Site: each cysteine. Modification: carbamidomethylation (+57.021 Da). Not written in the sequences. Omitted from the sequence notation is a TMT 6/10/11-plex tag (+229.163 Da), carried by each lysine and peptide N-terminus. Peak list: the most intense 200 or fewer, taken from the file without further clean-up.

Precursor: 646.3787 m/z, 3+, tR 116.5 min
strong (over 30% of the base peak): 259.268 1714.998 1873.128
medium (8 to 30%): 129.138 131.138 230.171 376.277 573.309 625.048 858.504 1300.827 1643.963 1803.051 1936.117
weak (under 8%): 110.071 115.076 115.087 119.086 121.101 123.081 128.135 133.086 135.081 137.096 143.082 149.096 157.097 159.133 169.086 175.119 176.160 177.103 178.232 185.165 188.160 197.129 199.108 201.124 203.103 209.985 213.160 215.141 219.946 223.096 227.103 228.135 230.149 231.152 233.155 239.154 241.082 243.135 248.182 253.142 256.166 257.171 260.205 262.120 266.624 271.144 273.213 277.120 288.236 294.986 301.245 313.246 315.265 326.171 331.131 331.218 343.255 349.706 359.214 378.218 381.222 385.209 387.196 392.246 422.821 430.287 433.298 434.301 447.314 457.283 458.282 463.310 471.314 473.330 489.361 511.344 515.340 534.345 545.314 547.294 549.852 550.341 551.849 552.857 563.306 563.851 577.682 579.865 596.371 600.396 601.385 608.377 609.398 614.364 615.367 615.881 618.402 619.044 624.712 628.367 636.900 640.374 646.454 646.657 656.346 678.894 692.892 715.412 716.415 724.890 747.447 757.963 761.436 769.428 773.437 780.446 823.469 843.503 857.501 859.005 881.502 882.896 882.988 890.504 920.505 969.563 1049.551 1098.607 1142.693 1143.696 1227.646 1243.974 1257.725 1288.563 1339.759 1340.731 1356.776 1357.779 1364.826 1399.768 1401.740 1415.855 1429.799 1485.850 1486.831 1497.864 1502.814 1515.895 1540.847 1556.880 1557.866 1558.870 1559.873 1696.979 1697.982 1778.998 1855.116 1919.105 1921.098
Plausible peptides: {"EVDM(+15.99)LKEELK": 0.90}
Mods: oxidation on M4; Monoisotopic mass: 1936.1160 Da; Precursor mass error: -0.9 ppm; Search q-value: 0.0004; From protein: DNA-directed RNA polymerase subunit beta' (rpoC, P37871); Residues: 187-196; Protein's organism: Bacillus subtilis; Measured neutral mass: 1936.114 Da
Labelled peaks:
* 129.138 = tag reporter
* 131.138 = tag reporter
* 625.048 = precursor-64^3+
* 230.171 = cleaved tag
* 1300.827 = y(7)-64
* 573.309 = b(3)
* 376.277 = y(1)
* 359.214 = b(1)
* 1415.855 = y(8)-64
* 1497.864 = b(9)-64
* 489.361 = y(2)
* 545.314 = a(3)
* 1364.826 = y(7)
* 747.447 = y(4)
* 430.287 = a(2)
* 552.857 = y(5)^2+
* 331.218 = a(1)
* 656.346 = b(4)-64
* 609.398 = y(6)^2+
* 618.402 = y(3)
* 769.428 = b(5)-64
* 128.135 = tag reporter
* 600.396 = y(3)-18
* 724.890 = b(8)^2+
* 640.374 = precursor-18^3+

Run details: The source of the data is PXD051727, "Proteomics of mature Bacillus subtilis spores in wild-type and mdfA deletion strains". Species: Bacillus subtilis PY79. The study asks how metabolic differentiation during sporulation, which depends on the mdfA (yjbA) gene, affects the proteome of mature Bacillus subtilis spores. Wild-type and mdfA deletion spores were labelled with two TMT10plex tags (129C and 130N), combined, and split into eight high-pH reversed-phase fractions. Spores lysed in 8 M urea, reduced with TCEP, alkylated with chloroacetamide, digested with LysC and trypsin, C18 desalted, TMT10plex labelled, high-pH reversed-phase fractionated into 8 fractions; nano-UPLC C18 with Orbitrap Fusion Lumos HCD data-dependent acquisition. Experimental condition: strain: PY79; material: mature spores; extract: high pH reversed-phase peptide fraction; fraction: 3. Protein digestion was performed with trypsin.